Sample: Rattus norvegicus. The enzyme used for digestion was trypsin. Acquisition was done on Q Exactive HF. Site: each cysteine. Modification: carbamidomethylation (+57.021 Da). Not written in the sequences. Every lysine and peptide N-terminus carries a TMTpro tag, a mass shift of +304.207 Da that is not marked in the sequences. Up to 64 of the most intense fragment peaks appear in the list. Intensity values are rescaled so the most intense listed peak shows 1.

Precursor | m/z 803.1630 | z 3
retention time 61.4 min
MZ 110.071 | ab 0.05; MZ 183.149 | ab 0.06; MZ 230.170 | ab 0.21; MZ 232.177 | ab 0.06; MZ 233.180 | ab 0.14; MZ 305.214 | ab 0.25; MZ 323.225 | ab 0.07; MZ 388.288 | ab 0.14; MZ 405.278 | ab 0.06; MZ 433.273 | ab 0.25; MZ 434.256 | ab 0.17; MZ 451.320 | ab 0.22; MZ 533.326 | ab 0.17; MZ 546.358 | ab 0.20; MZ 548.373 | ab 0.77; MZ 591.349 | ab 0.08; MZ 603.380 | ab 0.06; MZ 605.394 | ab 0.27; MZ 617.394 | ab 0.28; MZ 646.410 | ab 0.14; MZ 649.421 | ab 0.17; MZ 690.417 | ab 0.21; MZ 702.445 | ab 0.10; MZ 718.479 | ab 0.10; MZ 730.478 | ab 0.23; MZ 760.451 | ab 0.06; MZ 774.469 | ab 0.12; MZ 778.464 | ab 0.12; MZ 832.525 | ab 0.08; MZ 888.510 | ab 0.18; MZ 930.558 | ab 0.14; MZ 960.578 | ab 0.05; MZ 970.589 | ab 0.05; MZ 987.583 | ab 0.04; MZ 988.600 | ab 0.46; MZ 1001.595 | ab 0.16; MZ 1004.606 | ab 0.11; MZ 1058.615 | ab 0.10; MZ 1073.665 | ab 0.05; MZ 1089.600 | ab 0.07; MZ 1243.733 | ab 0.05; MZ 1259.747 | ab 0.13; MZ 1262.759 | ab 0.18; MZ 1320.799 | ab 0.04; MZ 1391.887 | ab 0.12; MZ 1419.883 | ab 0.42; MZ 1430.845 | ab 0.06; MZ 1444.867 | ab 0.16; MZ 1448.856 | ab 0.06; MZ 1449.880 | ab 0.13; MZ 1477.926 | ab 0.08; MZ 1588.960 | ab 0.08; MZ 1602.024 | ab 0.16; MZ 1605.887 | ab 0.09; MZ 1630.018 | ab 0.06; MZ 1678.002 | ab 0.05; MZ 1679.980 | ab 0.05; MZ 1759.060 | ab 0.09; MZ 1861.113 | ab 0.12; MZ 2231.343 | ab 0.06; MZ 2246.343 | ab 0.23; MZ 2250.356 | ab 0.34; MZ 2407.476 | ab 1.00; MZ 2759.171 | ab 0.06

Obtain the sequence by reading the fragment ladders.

Precursor m/z 803.1630 at 3+ works out to 2406.467 Da neutral mass.

y series, read from the C-terminus, beginning at water plus a proton (19.018):
y1 451.320: +432.302 = K(+304.21)
y2 548.373: +97.053 = P
y3 649.421: +101.048 = T
y4 778.464: +129.043 = E
y6 988.600: +210.136 = possibly L/I + P
y8 1477.926: +489.326 = possibly G + K(+304.21)
y10 1678.002: +200.076 = possibly A + E
MH+ - last y ion: 729.47 = a gap, left open

Beginning at a proton (1.007), read the b ions from the N-terminus:
b1 433.273: +432.266 = Q with the terminal +304.21
b2 546.358: +113.085 = L/I
b3 617.394: +71.036 = A
b4 730.478: +113.084 = L/I
b6 930.558: +200.080 = possibly A + E
b7 987.583: +57.025 = G
b8 1419.883: +432.300 = K(+304.21)
b10 1630.018: +210.135 = possibly L/I + P
b11 1759.060: +129.042 = E
Remainder from the last b ion to MH+ minus water: 630.40 = a gap, left open

That gives QLAL[gap 200.080]GK[gap 210.135]ETPK; these steps do not settle the rest. L is written for L/I.

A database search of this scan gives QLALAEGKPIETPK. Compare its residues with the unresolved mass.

Gap 200.080 -> AE (200.080)
Gap 210.135 -> PI (210.137)
Calculated mass 2406.467 Da; observed 2406.467 Da.

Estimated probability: 99%
Peak identities:
2407.476  p
548.373  y(2)
988.600  y(6)
1419.883  b(8)
617.394  b(3)
433.273  b(1)
305.214  whole tag
730.478  b(4)
451.320  y(1)
546.358  b(2)
649.421  y(3)
1602.024  a(10)
930.558  b(6)
778.464  y(4)
1391.887  a(8)
702.445  y(7)-NH3++
1759.060  b(11)
1477.926  y(8)
1588.960  y(9)-H2O
1630.018  b(10)
760.451  y(4)-H2O
405.278  a(1)
1678.002  y(10)
970.589  y(6)-H2O
987.583  b(7)